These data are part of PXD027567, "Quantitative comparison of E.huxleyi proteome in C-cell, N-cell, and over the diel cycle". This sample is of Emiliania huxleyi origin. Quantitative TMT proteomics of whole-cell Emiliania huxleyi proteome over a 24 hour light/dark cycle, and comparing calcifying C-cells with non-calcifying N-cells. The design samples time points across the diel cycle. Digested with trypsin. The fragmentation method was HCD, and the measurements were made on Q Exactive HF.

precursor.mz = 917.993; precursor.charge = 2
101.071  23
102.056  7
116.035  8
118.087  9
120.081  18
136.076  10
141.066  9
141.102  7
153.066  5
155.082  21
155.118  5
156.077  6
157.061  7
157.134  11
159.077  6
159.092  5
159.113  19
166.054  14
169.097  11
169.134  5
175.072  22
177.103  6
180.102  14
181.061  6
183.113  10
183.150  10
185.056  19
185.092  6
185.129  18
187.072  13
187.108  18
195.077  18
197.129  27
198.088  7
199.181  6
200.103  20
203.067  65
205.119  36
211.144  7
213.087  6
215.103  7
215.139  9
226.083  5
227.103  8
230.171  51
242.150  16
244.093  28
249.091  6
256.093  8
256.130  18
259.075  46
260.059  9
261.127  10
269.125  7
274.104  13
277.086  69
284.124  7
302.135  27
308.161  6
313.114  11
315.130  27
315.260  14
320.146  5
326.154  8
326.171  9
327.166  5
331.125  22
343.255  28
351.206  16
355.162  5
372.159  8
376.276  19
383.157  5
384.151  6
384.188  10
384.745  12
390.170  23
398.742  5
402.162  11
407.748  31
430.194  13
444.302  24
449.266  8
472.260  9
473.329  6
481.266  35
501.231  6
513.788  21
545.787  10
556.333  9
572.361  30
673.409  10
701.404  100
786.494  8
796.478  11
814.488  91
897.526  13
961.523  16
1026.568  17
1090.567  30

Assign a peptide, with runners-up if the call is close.
(+229.16)-ITQELM(+15.99)EIIAGADSV
Match confidence: very high

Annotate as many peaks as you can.
701.404 b4 | 814.488 b5 | 230.171 whole tag | 205.119 y2 | 572.361 b3 | 1090.567 b7 | 343.255 b1 | 244.093 int(GAD) | 315.130 int(AGAD) | 302.135 y3-H2O | 444.302 b2 | 390.170 int(ELM(+15.99)) | 101.071 immonium Q | 331.125 int(GADS) | 200.103 int(AGA) | 187.108 y2-H2O | 1026.568 b7-CH4SO | 242.150 int(IAG) | 961.523 b6 | 315.260 a1 | 274.104 int(ADS) | 897.526 b6-CH4SO | 430.194 y5-H2O | 796.478 b5-H2O | 673.409 a4 | 118.087 y1 | 256.093 int(ADS-H2O) | 372.159 int(ELM(+15.99)-H2O) | 786.494 a5 | 102.056 immonium E | 501.231 y6-H2O | 320.146 y3

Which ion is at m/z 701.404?
Assignment for m/z 701.404: b4, i.e. the first 4 residues (ITQE), charge 1+.